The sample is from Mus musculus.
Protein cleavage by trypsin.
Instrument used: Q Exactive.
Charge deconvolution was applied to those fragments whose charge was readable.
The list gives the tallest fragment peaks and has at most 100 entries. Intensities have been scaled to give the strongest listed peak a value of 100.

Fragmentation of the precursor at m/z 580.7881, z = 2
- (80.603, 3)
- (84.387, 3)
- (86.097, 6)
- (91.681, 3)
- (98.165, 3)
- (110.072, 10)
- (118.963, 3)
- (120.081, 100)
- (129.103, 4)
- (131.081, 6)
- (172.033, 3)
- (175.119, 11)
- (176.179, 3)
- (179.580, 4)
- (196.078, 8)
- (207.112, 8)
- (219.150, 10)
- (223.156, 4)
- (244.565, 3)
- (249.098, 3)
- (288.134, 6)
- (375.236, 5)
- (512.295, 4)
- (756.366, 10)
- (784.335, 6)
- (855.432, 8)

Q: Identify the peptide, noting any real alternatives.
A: ASFVDEHTVR, confident

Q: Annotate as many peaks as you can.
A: 120.08 [imm. F], 175.12 [y1], 110.07 [imm. H], 756.37 [y6], 855.43 [y7], 288.13 [b3-H2O], 131.08 [a2], 375.24 [y3], 512.30 [y4]